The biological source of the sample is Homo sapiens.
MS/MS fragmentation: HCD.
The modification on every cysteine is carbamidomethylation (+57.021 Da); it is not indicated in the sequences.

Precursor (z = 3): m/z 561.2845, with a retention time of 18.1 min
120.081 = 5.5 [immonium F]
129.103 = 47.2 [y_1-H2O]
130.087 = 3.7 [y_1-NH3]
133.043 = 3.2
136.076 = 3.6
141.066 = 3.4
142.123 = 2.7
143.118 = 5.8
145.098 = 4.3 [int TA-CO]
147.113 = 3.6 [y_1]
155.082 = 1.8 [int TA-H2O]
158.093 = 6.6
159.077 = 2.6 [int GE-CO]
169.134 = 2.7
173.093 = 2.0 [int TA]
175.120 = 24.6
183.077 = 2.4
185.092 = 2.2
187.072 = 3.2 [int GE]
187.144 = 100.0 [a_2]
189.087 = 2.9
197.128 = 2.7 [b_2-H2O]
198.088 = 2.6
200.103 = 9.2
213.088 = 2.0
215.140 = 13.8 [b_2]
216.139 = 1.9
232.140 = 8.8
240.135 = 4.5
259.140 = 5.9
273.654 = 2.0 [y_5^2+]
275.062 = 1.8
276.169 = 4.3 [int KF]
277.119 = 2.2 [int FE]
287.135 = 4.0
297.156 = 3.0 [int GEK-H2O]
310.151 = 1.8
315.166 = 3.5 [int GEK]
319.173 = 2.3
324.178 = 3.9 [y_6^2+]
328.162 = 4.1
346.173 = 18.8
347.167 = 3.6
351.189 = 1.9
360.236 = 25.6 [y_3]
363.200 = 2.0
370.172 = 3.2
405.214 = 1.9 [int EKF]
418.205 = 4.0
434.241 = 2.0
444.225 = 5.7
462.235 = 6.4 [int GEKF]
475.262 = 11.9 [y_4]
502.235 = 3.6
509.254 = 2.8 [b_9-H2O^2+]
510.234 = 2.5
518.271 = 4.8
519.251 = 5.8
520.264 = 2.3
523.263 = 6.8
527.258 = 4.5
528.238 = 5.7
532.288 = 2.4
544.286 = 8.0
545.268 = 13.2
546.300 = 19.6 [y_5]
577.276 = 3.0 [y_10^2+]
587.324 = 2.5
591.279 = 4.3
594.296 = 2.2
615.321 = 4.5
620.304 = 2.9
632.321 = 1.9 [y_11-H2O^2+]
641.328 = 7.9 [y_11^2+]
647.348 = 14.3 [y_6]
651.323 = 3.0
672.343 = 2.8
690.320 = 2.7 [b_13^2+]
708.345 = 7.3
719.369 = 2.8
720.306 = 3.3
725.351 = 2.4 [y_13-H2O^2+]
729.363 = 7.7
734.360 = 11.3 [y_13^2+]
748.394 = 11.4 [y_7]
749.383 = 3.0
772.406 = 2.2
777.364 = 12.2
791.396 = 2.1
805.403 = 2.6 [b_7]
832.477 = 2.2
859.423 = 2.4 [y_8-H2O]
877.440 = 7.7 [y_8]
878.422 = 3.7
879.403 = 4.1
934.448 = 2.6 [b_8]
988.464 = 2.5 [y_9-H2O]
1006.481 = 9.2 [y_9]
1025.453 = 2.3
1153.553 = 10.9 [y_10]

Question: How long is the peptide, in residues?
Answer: 15 residues.

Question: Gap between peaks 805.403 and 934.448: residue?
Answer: The interval measures 129.045 and matches glutamate (E), residue mass 129.043.

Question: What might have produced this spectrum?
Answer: TLGEKFEETTADGRK
Confidence in the match: firm, 99%

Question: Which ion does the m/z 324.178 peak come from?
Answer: That's y_6^2+ at m/z 324.178, in other words the last 6 residues (TADGRK), charge 2+.